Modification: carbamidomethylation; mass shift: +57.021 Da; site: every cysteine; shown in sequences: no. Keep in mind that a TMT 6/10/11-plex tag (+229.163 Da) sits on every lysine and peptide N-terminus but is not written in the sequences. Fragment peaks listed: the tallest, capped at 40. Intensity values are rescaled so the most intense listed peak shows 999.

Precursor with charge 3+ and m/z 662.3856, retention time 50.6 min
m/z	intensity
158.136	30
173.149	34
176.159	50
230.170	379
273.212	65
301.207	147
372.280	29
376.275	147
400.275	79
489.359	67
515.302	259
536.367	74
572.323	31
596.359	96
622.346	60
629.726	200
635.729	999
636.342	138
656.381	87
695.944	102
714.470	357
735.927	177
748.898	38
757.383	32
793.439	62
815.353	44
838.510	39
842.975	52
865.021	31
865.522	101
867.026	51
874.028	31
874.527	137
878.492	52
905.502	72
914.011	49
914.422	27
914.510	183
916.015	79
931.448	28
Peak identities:
376.275 → y(1)+ +K
489.359 → y(2)+ +I
714.470 → y(4)+ +PQ
536.367 → y(5)++ +K
735.927 → y(8)++ +GY(+79.97)V
793.439 → y(9)++ +D
842.975 → y(10)++ +V
301.207 → b(1)+ +A
400.275 → b(2)+ +V
515.302 → b(3)+ +D
572.323 → b(4)+ +G
815.353 → b(5)+ +Y(+79.97)
914.422 → b(6)+ +V
636.342 → b(7)++ +K
748.898 → b(9)++ +PQ
273.212 → a(1)+
372.280 → a(2)+
629.726 → p-H3PO4+++
656.381 → p-H2O+++
757.383 → int GY(+79.97)VK
230.170 → intact tag
Peptide candidates: {"AVDGY(+79.97)VKPQIK": "secure"}
Chemical formula: C80[13C]12H153N17[15N]3O25P
Precursor mass error: -0.9 ppm
Neutral mass: 1984.135 Da

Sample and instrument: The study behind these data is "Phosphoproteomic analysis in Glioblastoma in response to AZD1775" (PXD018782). The sample comes from Homo sapiens. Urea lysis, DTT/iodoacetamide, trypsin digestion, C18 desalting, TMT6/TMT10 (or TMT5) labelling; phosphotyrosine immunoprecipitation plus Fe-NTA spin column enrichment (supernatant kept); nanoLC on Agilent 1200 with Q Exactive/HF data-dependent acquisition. Sample conditions: strain: patient-derived xenograft line GBM84; material: glioblastoma xenograft tumour tissue; health: glioblastoma; method: TMT10plex labelling. The digestion used trypsin. Peptide fragmentation: HCD.